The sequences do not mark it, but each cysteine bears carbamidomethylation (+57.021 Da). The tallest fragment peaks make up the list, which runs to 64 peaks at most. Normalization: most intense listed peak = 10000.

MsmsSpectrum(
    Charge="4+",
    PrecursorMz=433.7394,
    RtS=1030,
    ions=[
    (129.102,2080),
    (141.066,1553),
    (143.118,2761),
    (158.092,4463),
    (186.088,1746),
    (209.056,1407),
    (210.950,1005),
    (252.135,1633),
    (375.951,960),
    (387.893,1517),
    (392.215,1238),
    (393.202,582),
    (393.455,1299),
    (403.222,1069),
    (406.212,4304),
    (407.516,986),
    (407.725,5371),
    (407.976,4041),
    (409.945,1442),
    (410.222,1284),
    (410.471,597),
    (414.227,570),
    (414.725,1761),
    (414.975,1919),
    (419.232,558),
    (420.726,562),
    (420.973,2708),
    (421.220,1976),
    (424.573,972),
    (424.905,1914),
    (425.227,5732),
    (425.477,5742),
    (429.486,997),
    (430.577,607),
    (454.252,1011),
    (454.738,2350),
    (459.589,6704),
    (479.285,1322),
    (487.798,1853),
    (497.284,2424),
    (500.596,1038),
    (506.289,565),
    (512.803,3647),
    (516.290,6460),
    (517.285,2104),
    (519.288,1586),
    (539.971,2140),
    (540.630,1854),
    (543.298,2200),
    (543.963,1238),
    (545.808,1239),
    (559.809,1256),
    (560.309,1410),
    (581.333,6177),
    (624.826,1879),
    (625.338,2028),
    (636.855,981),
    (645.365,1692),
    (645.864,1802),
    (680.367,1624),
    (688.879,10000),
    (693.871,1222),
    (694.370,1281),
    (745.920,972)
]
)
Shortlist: {"NAGLSQHLRVHSREK": "99%"}
Modified residues: none
Theoretical neutral mass: 1730.9288 Da
Backbone bonds with an ion: 8 of 14
Protein match: Zinc finger protein 275 (ZNF275, Q9NSD4)
Organism: Homo sapiens
Precursor neutral mass: 1730.928 Da
Peaks accounted for: 129.102: y1-H2O, 158.092: a2, 186.088: b2, 387.893: y9(3+), 429.486: p-NH3(4+), 430.577: y10(3+), 459.589: y11(3+), 497.284: y12(3+), 512.803: y8(2+), 516.290: y13(3+), 519.288: y4, 539.971: y14(3+), 581.333: y9(2+), 636.855: y10-NH3(2+), 645.365: y10(2+), 645.864: y10(2+)+i, 680.367: y11-NH3(2+), 688.879: y11(2+)

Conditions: The sample material stems from Homo sapiens. Conditions of this sample: strain: U2OS; extract: His10-SUMO-2 conjugate purification (denaturing). Proteolysis was carried out with trypsin. The data were collected using HCD fragmentation.